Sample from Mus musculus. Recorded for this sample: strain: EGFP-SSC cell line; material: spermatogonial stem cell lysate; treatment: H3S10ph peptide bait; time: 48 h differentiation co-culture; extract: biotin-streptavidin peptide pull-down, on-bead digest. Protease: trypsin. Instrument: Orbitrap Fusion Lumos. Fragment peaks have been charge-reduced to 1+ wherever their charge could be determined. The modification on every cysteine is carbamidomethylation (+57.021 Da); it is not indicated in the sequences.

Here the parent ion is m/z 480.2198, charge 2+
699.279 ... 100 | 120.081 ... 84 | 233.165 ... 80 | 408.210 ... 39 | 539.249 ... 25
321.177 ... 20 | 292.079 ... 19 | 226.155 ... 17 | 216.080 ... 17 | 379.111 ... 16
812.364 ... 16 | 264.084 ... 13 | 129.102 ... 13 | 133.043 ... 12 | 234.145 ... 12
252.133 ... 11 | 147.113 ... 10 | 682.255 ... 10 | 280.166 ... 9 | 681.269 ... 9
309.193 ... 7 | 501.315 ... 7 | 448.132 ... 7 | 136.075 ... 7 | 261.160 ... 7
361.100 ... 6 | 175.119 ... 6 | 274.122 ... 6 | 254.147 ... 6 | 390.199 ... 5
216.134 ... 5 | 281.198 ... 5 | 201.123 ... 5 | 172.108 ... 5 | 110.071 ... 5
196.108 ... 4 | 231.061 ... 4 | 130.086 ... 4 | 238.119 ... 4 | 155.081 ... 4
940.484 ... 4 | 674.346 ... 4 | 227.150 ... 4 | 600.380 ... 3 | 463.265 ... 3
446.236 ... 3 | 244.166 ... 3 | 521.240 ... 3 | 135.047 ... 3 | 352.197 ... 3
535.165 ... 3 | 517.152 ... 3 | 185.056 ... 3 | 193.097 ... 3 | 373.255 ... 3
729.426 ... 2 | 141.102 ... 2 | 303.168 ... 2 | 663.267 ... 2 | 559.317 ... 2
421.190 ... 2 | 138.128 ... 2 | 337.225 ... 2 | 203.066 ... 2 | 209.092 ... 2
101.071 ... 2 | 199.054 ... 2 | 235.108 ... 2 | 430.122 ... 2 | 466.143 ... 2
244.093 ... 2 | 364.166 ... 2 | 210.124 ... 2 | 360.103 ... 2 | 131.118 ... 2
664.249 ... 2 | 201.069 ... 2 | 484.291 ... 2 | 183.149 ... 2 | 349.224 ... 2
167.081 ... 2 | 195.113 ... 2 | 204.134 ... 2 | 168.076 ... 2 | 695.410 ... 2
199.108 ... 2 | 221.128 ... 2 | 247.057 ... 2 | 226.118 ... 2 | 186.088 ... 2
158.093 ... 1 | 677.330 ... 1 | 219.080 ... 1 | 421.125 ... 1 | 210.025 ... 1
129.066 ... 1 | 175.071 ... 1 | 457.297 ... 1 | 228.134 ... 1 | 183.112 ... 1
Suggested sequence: FICMSSSK
Assignment confidence: secure
Theoretical neutral mass: 958.4252 Da
Intensity explained: 68%
Protein's organism: Mus musculus
Order taken from the database: none
What each peak is: immonium F (120.081); y(1)-H2O (129.102); y(1)-NH3 (130.086); immonium C(cam) (133.043); y(1) (147.113); int(SS) (175.071); int(MS-H2O) (201.069); y(2)-H2O (216.134); int(MS) (219.080); a(2) (233.165); y(2) (234.145); b(2) (261.160); int(CM-CO) (264.084); int(IC) (274.122); int(CM) (292.079); y(3)-H2O (303.168); y(3) (321.177); int(CMS-H2O) (361.100); int(CMS) (379.111); y(4)-H2O (390.199); y(4) (408.210); b(3) (421.190); int(CMSS) (466.143); y(5)-H2O (521.240); y(5) (539.249); y(6)-H2O (681.269); y(6)-NH3 (682.255); y(6) (699.279); y(7) (812.364)